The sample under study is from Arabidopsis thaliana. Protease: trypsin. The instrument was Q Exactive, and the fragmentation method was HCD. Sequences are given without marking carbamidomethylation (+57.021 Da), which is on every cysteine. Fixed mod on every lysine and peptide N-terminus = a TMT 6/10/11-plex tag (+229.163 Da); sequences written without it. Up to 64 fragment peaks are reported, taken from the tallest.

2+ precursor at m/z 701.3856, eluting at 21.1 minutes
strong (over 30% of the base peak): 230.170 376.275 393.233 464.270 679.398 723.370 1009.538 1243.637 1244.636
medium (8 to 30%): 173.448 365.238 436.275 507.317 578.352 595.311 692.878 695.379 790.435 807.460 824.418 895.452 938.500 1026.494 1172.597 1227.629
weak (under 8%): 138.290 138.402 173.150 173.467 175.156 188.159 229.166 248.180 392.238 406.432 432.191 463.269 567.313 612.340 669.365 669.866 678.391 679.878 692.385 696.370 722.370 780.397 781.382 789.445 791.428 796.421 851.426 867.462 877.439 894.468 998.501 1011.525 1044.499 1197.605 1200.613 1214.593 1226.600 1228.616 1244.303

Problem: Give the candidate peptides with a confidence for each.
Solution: YAMQTAMK 0.99

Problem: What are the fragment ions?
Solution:
* 230.17 = cleaved tag
* 365.24 = a1+
* 376.28 = y1+
* 393.23 = b1+
* 432.19 = internal AMQT
* 436.28 = a2+
* 464.27 = b2+
* 507.32 = y2+
* 567.31 = a3+
* 578.35 = y3+
* 595.31 = b3+
* 679.40 = y4+
* 692.39 = precursor-H2O++
* 692.88 = precursor-NH3++
* 695.38 = a4+
* 723.37 = b4+
* 789.45 = y5-H2O+
* 790.44 = y5-NH3+
* 796.42 = a5+
* 807.46 = y5+
* 824.42 = b5+
* 867.46 = a6+
* 877.44 = b6-H2O+
* 895.45 = b6+
* 938.50 = y6+
* 998.50 = a7+
* 1009.54 = y7+
* 1026.49 = b7+

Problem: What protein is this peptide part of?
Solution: Protein TIC 40, chloroplastic (TIC40, Q9FMD5), residues 132 to 139; the same sequence is also encoded elsewhere (other genes: 2).

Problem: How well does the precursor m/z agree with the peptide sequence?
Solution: The error is +0.3 ppm, given a calculated m/z of 701.3854.

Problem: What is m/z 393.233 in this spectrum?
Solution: Ion: b1+. m/z: 393.233. Corresponds to the first residue (Y), charge 1+.

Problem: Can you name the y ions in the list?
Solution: y1, y2, y3, y4, y5, y6 and y7.